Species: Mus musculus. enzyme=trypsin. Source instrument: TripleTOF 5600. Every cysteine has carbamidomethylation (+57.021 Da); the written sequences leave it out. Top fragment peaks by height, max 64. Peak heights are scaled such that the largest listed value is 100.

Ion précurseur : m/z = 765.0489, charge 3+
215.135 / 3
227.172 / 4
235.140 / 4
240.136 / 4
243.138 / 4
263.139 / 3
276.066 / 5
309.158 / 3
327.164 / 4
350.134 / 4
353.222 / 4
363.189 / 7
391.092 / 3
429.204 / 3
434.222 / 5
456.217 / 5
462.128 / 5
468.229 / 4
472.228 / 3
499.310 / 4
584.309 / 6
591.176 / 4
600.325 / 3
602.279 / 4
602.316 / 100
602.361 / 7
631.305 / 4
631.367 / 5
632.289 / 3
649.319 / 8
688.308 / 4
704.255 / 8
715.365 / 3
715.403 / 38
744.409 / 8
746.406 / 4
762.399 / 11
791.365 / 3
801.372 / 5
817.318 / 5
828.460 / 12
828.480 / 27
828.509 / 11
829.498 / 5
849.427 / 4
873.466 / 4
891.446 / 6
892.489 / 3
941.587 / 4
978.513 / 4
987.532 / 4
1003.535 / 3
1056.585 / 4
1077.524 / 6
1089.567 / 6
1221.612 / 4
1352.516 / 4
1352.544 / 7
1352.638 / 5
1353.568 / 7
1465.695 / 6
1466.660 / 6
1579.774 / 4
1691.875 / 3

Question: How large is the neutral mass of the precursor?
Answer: Multiplying (m/z − 1.00728) by 3 gives a neutral mass of 2292.125 Da.

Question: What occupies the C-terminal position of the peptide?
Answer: Lysine, i.e. K.

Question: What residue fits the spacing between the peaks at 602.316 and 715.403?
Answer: The match is leucine or isoleucine (L/I): gap 113.087, residue mass 113.084.

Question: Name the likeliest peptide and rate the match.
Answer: VYEGSILEADCDILIPAASEK
Confidence: 99%

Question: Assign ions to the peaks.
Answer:
235.140 a2
240.136 int PAA
263.139 b2
276.066 int DC
327.164 int PAAS
350.134 int YEG
363.189 y3
391.092 int DCD
434.222 y4
462.128 int ADCD
584.309 y6-H2O
602.316 y6
631.305 b6-H2O
649.319 b6
715.403 y7
762.399 b7
828.480 y8
891.446 b8
1056.585 y10
1077.524 b10
1352.544 b12

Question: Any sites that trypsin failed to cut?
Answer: The peptide contains none.

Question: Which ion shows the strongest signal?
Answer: You are looking at y6 at m/z 602.316, which corresponds to the last 6 residues (PAASEK), charge 1+.

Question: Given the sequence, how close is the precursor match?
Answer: Taking 765.0471 as the calculated m/z, the error equals +2.3 ppm.